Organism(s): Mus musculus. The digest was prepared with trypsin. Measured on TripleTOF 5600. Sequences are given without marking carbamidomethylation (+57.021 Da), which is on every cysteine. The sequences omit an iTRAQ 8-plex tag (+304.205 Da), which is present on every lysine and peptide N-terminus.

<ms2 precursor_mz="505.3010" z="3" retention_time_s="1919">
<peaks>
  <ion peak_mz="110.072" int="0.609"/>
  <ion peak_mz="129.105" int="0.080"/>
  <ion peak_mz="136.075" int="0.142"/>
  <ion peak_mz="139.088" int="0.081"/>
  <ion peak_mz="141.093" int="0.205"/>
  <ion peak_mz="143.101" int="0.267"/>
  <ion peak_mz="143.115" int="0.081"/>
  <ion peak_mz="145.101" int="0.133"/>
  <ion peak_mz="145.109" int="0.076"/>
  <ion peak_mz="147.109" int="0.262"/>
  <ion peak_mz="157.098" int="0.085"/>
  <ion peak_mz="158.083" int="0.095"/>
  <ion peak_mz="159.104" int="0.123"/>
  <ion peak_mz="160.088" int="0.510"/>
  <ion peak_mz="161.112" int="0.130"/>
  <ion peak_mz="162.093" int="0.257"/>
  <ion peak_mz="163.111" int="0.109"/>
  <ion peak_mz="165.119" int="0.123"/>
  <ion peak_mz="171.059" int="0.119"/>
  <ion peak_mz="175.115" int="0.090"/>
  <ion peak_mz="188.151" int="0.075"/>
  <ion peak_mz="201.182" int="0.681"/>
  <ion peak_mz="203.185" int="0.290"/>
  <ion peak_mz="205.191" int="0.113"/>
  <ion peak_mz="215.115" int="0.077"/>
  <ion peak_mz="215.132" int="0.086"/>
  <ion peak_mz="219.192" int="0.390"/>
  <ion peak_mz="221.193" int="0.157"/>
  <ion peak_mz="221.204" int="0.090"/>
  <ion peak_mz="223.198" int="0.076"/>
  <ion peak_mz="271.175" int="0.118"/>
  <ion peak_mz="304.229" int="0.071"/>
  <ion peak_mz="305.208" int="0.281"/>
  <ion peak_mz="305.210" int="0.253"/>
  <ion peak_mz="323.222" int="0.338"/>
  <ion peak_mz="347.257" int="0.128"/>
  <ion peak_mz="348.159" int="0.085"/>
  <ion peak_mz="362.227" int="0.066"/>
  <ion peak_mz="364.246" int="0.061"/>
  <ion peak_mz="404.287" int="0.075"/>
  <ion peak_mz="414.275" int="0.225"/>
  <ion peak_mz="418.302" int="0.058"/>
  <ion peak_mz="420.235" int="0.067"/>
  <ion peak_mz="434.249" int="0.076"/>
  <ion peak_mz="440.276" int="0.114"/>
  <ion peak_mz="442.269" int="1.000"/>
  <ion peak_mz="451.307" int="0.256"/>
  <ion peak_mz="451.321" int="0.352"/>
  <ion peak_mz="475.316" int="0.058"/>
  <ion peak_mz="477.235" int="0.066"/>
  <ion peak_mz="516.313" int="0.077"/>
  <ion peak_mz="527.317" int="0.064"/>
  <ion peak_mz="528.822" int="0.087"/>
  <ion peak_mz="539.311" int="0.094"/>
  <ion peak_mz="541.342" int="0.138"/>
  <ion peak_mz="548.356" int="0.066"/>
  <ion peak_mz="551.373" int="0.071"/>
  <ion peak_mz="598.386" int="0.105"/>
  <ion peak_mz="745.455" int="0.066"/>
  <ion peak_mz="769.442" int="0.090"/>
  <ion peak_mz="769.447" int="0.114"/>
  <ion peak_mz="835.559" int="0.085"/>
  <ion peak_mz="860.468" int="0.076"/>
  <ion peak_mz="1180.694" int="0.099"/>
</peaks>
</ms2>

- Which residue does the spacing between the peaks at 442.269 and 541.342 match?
  The match is valine (V): gap 99.073, residue mass 99.068.

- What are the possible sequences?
  HVIDFFK
P(correct): 0.99

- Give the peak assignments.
  110.072	imm(H)
271.175	b2++
305.210	tag ion
414.275	a1
442.269	b1
451.321	y1
541.342	b2
598.386	y2
745.455	y3
769.447	b4
860.468	y4

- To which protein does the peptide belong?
  RNA-binding protein 12 (Rbm12, Q8R4X3), residues 445 to 451; number of other genes with the same peptide: 2.

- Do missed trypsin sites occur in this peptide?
  No, none.

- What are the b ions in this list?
  b1, b2 and b4.

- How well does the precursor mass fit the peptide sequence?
  Theoretical m/z 505.3044; mass error -6.8 ppm.